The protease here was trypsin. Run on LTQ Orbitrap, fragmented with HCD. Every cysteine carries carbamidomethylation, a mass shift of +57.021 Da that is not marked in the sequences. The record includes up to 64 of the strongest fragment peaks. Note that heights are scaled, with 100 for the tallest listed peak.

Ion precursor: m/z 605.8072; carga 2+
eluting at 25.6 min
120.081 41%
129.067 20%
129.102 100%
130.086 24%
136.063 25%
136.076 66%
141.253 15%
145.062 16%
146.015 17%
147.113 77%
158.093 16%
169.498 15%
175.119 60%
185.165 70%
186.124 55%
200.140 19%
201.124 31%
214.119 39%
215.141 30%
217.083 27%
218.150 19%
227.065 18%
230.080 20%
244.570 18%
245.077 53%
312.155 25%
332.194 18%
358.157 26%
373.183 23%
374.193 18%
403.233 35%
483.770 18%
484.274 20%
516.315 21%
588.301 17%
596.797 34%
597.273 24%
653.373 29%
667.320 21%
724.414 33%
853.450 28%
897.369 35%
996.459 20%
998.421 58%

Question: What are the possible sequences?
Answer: EDIEAHLANAK
ID confidence: 0.99

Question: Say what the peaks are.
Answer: 129.102 y1-H2O, 130.086 y1-NH3, 147.113 y1, 200.140 y2-H2O, 201.124 y2-NH3, 217.083 a2, 218.150 y2, 227.065 b2-H2O, 245.077 b2, 332.194 y3, 358.157 b3, 403.233 y4, 483.770 y9++, 484.274 y9++ 13C, 516.315 y5, 596.797 precursor-H2O++, 653.373 y6, 724.414 y7, 853.450 y8

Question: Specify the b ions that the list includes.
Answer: b2 and b3.

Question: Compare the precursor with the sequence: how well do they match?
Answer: Theoretical m/z = 605.8068, thus error = +0.7 ppm.

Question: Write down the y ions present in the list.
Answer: y1, y2, y3, y4, y5, y6, y7, y8 and y9.